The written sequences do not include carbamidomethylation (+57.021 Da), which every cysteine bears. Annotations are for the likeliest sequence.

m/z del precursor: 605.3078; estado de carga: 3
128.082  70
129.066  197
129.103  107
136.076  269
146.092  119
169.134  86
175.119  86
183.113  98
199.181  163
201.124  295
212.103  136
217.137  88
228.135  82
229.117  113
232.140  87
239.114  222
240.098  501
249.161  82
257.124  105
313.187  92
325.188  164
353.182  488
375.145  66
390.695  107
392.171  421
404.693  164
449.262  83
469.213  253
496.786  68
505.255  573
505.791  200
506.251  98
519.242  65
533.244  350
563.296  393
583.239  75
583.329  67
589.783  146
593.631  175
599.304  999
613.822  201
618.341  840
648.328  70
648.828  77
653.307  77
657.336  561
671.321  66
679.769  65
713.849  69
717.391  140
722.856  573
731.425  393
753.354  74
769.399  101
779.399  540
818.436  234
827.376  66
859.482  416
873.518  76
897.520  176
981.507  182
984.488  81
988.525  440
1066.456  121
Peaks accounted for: 175.119: y1 +R | 232.140: y2 +G | 392.171: y3 +C | 505.255: y4 +I | 618.341: y5 +L | 731.425: y6 +I | 859.482: y7 +Q | 988.525: y8 +E | 563.296: y9(2+) +H | 613.822: y10(2+) +T | 657.336: y11(2+) +S | 722.856: y12(2+) +M | 779.399: y13(2+) +L | 257.124: b2 +QQ | 375.145: y3-17 | 648.328: y11-18(2+) | 648.828: y11-17(2+) | 713.849: y12-18(2+) | 239.114: b2-18 | 240.098: b2-17 | 353.182: b3-17 | 671.321: b6-18 | 404.693: b7-18(2+) | 469.213: b8-18(2+) | 1066.456: b9-17 | 533.244: b9-18(2+) | 589.783: b10-18(2+) | 599.304: p-18(3+)
Interpretation: QQLMSTHEQILICGR (99%)
Calculated monoisotopic mass: 1812.8975 Da | Matched intensity: 68% | Bonds covered: 13 of 14 | Measured neutral mass: 1812.902 Da

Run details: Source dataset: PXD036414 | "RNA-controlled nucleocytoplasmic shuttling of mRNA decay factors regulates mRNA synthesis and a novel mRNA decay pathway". The sample is from Saccharomyces cerevisiae. Conditions of this sample: treatment: anti-FLAG pull-down (bait Xrn1-FLAG); extract: SDS-PAGE in-gel tryptic digest. Peptides were generated by digestion with trypsin. Acquisition: HCD on Q Exactive.